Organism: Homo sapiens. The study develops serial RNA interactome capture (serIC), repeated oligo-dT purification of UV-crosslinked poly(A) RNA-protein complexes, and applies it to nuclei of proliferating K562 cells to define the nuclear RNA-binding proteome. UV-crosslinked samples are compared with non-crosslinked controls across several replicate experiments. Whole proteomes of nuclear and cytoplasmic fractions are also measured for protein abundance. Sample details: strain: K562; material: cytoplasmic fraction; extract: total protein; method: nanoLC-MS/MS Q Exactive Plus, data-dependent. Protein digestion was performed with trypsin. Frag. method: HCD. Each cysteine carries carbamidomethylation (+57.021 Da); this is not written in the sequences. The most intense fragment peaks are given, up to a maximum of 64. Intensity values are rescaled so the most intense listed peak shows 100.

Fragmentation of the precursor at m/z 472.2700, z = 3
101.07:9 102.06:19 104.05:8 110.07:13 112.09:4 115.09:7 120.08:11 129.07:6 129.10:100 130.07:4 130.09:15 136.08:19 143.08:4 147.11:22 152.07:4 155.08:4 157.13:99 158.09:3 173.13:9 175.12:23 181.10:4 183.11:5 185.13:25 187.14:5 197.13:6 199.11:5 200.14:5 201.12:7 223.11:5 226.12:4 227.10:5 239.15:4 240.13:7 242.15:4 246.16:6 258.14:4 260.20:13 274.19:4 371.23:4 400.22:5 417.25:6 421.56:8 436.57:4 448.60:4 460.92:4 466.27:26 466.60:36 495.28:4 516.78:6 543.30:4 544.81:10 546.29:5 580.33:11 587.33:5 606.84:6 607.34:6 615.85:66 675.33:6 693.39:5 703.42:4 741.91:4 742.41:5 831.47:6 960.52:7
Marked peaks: {"147.11": "y1", "260.20": "y2", "703.42": "y5", "831.47": "y6", "960.52": "y7", "544.81": "y8++", "580.33": "y9++", "615.85": "y10++", "448.60": "y11+++", "185.13": "b2", "129.10": "y1-H2O", "130.09": "y1-NH3", "371.23": "y3-H2O", "606.84": "y10-H2O++", "607.34": "y10-NH3++", "157.13": "a2", "466.27": "p-H2O+++", "466.60": "p-NH3+++", "115.09": "internal AA-CO", "143.08": "internal AA", "200.14": "internal AK", "240.13": "internal KE-H2O", "258.14": "internal KE", "400.22": "internal AAKE", "101.07": "Q immonium", "102.06": "E immonium"}
Proposed sequence: AIAAKEQWKELK, 0.90
Modifications: none; Molecular formula: C65H107N17O18; Calculated mass: 1413.7980 Da; Precursor error: -6.9 ppm; Intensity explained: 69%; From protein: Outer kinetochore KNL1 complex subunit ZWINT (ZWINT, O95229); Location: 89-100